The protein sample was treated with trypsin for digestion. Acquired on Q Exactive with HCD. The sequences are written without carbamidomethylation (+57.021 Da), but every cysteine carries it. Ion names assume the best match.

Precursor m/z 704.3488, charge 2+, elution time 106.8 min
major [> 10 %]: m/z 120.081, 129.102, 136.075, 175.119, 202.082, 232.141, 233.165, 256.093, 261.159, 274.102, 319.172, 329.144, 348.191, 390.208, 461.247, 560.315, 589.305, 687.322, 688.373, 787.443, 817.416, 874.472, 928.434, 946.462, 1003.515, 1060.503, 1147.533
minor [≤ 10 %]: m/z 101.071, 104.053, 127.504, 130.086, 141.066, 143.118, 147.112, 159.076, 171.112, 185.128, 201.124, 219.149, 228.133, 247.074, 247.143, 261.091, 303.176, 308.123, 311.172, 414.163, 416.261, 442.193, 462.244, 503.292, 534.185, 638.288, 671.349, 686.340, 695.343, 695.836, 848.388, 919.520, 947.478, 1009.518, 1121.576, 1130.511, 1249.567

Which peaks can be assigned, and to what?
* 175.12 = y1 +R
* 232.14 = y2 +G
* 319.17 = y3 +S
* 390.21 = y4 +A
* 461.25 = y5 +A
* 589.31 = y6 +Q
* 688.37 = y7 +V
* 817.42 = y8 +E
* 946.46 = y9 +T[+27.9949]
* 1060.50 = y10 +N
* 1147.53 = y11 +S
* 261.16 = b2 +FL
* 348.19 = b3 +S
* 671.35 = y7-NH3
* 1130.51 = y11-NH3
* 233.17 = a2
* 695.34 = precursor-H2O(2+)
* 695.84 = precursor-NH3(2+)
* 141.07 = int. AS-H2O
* 159.08 = int. AS
* 201.12 = int. LS
* 202.08 = int. SN
* 228.13 = int. VQ
* 101.07 = imm Q
* 120.08 = imm F

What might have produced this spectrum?
1) FLSNT[+27.9949]EVQAASGR (confidence 90%)